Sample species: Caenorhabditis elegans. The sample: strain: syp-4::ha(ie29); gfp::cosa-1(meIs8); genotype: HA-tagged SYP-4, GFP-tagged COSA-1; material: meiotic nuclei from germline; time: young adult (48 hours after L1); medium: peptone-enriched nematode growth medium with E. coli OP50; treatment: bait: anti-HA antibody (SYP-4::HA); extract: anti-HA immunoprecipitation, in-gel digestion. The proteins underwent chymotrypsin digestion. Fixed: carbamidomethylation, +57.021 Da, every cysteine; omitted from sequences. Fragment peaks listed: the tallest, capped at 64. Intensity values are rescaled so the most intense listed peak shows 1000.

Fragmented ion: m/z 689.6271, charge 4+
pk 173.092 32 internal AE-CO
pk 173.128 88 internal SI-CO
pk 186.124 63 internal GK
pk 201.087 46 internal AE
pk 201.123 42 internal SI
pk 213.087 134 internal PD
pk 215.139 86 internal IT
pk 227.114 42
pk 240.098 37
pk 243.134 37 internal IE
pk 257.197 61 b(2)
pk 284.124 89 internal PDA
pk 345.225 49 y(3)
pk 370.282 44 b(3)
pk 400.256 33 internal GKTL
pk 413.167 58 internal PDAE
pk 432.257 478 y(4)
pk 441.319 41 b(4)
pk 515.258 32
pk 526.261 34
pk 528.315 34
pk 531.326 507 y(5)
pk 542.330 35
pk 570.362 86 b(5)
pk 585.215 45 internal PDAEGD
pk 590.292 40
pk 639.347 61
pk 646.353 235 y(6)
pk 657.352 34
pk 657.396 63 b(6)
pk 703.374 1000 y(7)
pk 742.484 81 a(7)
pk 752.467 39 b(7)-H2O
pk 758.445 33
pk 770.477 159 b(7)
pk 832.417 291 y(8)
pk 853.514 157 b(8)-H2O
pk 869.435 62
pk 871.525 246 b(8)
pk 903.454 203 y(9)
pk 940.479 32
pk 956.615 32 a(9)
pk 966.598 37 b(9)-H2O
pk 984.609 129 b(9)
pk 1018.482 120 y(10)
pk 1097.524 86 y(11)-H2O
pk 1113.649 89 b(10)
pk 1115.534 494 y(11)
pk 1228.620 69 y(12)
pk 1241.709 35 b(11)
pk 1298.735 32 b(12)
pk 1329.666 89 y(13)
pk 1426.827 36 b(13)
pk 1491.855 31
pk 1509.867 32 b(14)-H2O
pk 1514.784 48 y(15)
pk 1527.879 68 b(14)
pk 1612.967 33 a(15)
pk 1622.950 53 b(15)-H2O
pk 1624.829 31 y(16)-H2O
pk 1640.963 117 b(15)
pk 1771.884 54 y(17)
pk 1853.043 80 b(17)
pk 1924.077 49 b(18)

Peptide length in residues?
Number of residues: 26.

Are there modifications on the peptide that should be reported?
No, nothing to report.

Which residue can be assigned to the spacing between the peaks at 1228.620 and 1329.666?
Observed difference: 101.046. Matching residue: threonine (T). Residue mass: 101.048.

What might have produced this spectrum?
KKLAESITIEQGKTLPDAEGDVSRGL
Posterior probability: 99%

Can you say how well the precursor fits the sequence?
Since the calculated m/z is 689.6264, the error works out to +1.1 ppm.